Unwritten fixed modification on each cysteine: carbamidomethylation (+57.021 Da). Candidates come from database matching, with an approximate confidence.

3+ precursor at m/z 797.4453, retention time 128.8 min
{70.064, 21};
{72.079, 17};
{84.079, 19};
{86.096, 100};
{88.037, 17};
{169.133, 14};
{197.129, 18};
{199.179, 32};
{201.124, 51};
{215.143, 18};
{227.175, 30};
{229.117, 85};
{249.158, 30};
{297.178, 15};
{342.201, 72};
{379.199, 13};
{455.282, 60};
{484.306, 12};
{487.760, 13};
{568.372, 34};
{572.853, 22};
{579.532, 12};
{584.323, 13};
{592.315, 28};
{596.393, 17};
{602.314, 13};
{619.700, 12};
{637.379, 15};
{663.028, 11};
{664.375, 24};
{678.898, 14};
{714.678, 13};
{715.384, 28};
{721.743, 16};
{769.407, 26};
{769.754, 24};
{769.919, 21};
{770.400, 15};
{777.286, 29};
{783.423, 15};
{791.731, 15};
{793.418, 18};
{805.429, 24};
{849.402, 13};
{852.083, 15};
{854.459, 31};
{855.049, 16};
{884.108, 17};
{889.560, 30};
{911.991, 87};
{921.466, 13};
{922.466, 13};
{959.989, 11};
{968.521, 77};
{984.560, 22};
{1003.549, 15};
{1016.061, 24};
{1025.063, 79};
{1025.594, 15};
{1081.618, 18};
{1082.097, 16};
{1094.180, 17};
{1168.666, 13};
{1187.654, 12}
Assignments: y_3 +MTK = 379.199 | y_6 +GGV = 592.315 | y_15²⁺ = 769.407 | y_17²⁺ +VA = 854.459 | y_18²⁺ +D = 911.991 | y_19²⁺ +L = 968.521 | y_20²⁺ +L = 1025.063 | y_21²⁺ +L = 1081.618 | b_2 +DI = 229.117 | b_3 +L = 342.201 | b_4 +L = 455.282 | b_5 +L = 568.372 | y_20-H2O²⁺ = 1016.061 | a_2 = 201.124 | internal-IL-CO = 199.179 | internal-IL = 227.175 | Imm-P = 70.064 | Imm-V = 72.079 | Imm-L/I = 86.096
Candidate: DILLLDVAPLTLGIETVGGVMTK and a sodium ion in place of a proton (+21.982 Da), position not fixed by the fragments
Estimated confidence: 0.40
Precursor neutral mass: 2389.314 Da

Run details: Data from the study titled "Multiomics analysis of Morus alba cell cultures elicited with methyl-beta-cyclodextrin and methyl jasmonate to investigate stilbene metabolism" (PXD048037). The sample material stems from Morus alba. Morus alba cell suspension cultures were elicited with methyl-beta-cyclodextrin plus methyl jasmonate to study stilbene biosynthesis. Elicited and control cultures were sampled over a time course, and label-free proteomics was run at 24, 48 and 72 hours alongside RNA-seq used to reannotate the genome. Sample conditions: material: suspension culture cells; extract: total protein, phenol extraction, tryptic digest; time: 72 h. The proteins were cleaved with trypsin. The instrument was 6550 iFunnel Q-TOF LC/MS, and the fragmentation method was CID.